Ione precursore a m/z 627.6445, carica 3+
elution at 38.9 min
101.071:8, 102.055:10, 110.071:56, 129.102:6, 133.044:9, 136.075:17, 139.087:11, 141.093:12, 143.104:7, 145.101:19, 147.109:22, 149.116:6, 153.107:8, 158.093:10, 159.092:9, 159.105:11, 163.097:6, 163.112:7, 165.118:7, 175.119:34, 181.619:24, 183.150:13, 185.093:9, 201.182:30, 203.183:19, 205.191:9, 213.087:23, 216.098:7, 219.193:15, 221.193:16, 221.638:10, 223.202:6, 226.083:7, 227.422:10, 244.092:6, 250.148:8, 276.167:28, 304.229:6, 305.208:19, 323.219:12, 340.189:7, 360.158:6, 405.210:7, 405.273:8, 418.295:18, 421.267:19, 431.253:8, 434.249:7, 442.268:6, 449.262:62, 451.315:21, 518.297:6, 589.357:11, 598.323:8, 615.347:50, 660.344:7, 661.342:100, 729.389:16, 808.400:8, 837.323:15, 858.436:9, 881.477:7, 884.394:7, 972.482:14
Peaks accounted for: no assignments
Interpretation: unassigned

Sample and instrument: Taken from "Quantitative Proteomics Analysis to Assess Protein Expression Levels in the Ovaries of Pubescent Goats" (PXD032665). The analysed material came from Capra hircus. Sample conditions: strain: Anhui white goat; material: ovary; itraq mix: prepubertal and pubertal ovaries. The proteins had been digested by trypsin. Spectrometer: Q Exactive HF.